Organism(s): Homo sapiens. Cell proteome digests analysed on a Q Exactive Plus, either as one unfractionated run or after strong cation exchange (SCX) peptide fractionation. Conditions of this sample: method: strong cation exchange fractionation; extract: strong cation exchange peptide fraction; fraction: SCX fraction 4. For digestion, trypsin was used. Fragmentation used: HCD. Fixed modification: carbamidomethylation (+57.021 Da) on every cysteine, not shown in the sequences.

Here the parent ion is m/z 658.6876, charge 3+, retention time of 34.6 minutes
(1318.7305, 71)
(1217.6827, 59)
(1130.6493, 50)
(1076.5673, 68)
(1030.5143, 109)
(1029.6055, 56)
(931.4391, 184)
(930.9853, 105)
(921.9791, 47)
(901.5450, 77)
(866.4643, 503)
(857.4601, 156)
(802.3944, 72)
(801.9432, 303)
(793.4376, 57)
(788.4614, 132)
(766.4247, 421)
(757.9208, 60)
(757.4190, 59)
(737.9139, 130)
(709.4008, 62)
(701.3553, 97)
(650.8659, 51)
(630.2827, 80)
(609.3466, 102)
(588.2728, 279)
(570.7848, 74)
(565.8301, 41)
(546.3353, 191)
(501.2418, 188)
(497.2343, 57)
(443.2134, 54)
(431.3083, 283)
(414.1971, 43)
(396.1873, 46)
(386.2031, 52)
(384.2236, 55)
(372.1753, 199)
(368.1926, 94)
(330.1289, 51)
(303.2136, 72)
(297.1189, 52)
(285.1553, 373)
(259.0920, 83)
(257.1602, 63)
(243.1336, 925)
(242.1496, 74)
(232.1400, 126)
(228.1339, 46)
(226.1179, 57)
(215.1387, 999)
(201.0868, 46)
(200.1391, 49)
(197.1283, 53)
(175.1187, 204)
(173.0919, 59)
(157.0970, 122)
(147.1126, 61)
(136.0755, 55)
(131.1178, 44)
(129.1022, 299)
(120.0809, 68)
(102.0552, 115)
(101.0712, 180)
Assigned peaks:
mz,ion
175.1187,y(1)
303.2136,y(2)
431.3083,y(3)
546.3353,y(4)
788.4614,y(6)
901.5450,y(7)
1029.6055,y(8)
1130.6493,y(9)
565.8301,y(9)++
1217.6827,y(10)
609.3466,y(10)++
1318.7305,y(11)
709.4008,y(12)++
737.9139,y(13)++
766.4247,y(14)++
801.9432,y(15)++
866.4643,y(16)++
930.9853,y(17)++
243.1336,b(2)
372.1753,b(3)
443.2134,b(4)
650.8659,y(11)-H2O++
757.4190,y(14)-H2O++
793.4376,y(15)-NH3++
857.4601,y(16)-H2O++
921.9791,y(17)-H2O++
215.1387,a(2)
129.1022,internal GV-CO
157.0970,internal GV
173.0919,internal EA-CO
201.0868,internal EA
242.1496,internal QI
259.0920,internal EE
285.1553,internal AGGV
330.1289,internal EEA
101.0712,immonium Q
102.0552,immonium E
757.9208,y(14)-H2O++ M+1
Proposed sequence: LEEAGGVTSTQIELN(deam)KKR
Certainty: 0.99
Modifications: deamidation on N15 | Formula: C83H144N24O31 | Monoisotopic mass: 1973.0429 Da | Error: -1.0 ppm | Matched intensity: 76% | Protein's organism: Homo sapiens